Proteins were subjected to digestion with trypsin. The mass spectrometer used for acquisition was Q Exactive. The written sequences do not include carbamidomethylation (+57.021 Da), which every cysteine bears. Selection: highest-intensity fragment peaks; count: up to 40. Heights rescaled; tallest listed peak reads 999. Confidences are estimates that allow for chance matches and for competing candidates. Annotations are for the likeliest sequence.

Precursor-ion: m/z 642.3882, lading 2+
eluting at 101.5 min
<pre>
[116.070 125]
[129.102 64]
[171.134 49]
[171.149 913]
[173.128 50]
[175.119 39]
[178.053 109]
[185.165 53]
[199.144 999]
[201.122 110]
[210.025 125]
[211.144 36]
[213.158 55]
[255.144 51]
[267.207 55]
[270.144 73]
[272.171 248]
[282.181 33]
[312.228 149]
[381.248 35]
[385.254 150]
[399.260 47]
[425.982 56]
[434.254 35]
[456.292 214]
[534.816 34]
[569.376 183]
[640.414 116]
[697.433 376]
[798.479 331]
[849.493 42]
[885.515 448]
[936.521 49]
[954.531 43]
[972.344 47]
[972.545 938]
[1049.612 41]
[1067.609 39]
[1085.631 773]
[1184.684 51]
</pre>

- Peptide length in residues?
  13 residues.

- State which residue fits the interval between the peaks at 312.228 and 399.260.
  The interval measures 87.032 and matches serine (S), residue mass 87.032.

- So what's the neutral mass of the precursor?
  Result 1282.762 Da; calc: (m/z − 1.00728) × 2.

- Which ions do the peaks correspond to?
  175.119 -> y1 +R; 272.171 -> y2 +P; 385.254 -> y3 +L; 456.292 -> y4 +A; 569.376 -> y5 +L; 640.414 -> y6 +A; 697.433 -> y7 +G; 798.479 -> y8 +T; 885.515 -> y9 +S; 972.545 -> y10 +S; 1085.631 -> y11 +L; 1184.684 -> y12 +V; 199.144 -> b2 +VV; 312.228 -> b3 +L; 399.260 -> b4 +S; 255.144 -> y2-NH3; 434.254 -> y9-H2O^2+; 954.531 -> y10-H2O; 1067.609 -> y11-H2O; 381.248 -> b4-H2O; 171.149 -> a2; 173.128 -> LS-CO internal; 185.165 -> VL-CO internal; 201.122 -> LS internal; 211.144 -> LP internal; 213.158 -> VL internal; 282.181 -> ALP internal

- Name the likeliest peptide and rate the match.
  VVLSSTGALALPR
Estimated probability: 99%

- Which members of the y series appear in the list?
  y1, y2, y3, y4, y5, y6, y7, y8, y9, y10, y11 and y12.

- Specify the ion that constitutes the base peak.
  Peak m/z 199.144 -> b2: the first 2 residues (VV), charge 1+.

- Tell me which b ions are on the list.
  b2, b3 and b4.